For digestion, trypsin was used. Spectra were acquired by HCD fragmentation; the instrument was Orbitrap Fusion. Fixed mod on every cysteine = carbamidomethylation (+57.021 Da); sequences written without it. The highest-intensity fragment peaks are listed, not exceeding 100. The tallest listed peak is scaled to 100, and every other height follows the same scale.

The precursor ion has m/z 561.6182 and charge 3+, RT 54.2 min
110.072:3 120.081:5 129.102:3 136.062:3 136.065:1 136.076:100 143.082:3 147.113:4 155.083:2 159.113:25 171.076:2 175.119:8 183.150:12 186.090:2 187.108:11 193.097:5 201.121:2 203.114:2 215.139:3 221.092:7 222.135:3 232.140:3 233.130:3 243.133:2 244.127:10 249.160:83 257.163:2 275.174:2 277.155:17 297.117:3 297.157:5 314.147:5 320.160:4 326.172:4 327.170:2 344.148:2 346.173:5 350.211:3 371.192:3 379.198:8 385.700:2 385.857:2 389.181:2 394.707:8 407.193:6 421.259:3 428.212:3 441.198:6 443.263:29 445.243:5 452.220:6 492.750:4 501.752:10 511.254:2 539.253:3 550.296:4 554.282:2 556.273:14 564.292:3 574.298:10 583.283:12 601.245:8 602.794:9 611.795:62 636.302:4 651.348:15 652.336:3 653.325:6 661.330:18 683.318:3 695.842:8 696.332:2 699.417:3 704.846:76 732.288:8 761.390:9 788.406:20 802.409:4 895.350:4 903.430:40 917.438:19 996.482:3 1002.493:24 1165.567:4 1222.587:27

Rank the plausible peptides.
LEQGQPIDDLMPAQK [almost certain, 99%]

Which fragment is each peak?
443.263 -> y(4), 1222.587 -> b(11)-H2O, 917.438 -> y(8), 556.273 -> b(5), 574.298 -> y(5), 653.325 -> b(6), 147.113 -> y(1), 802.409 -> y(7), 636.302 -> b(6)-NH3, 215.139 -> a(2), 371.192 -> b(3), 564.292 -> y(10)++, 996.482 -> b(9), 428.212 -> b(4), 129.102 -> y(1)-H2O, 539.253 -> b(5)-NH3, 222.135 -> y(4)++, 275.174 -> y(2), 257.163 -> y(2)-H2O, 243.133 -> b(2)
Likely also present: YISVGYVDHTEFVR/3 at m/z 562.28, with 175.119 -> y(1), 277.155 -> b(2), 421.259 -> y(3), 550.296 -> y(4), 651.348 -> y(5), 788.406 -> y(6), 903.430 -> y(7), 1165.567 -> y(9)